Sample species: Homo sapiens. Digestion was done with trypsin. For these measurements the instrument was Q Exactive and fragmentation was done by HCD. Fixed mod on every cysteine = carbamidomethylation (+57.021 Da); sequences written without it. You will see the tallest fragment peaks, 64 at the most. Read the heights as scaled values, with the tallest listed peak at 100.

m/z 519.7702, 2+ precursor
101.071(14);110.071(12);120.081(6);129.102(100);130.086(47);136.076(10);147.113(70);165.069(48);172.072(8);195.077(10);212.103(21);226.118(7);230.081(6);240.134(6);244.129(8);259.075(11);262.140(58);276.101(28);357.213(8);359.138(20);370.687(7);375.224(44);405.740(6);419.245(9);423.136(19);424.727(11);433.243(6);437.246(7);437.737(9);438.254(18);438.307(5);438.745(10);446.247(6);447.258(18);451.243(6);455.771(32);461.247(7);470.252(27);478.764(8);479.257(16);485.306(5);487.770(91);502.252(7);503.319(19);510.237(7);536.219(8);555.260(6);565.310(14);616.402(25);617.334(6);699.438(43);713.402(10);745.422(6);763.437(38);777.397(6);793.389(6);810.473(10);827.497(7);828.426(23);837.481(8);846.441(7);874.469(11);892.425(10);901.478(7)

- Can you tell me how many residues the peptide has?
  Peptide length = 8 residues.

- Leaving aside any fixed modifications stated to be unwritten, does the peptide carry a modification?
  Yes, it has oxidation on M1 and oxidation on M3.

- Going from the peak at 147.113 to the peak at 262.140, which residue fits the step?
  The gap comes to 115.027. The residue that fits is aspartate (D), residue mass 115.027.

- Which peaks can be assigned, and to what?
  {"101.071": "imm(Q)", "129.102": "y(1)-18", "130.086": "y(1)-17", "147.113": "y(1)", "212.103": "b(2)-64", "244.129": "y(2)-18", "259.075": "b(2)-17", "262.140": "y(2)", "276.101": "b(2)", "357.213": "y(3)-18", "359.138": "b(3)-64", "375.224": "y(3)", "423.136": "b(3)", "437.246": "y(7)-18(2+)", "437.737": "y(7)-17(2+)", "446.247": "y(7)(2+)", "485.306": "y(4)-18", "487.770": "p-64(2+)", "503.319": "y(4)", "536.219": "b(4)", "616.402": "y(5)", "699.438": "y(6)-64", "713.402": "b(6)-64", "745.422": "y(6)-18", "763.437": "y(6)", "777.397": "b(6)", "827.497": "y(7)-64", "828.426": "b(7)-64", "874.469": "y(7)-17", "892.425": "b(7)"}

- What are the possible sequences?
  M(ox)QM(ox)LKLDK
Probability: 0.99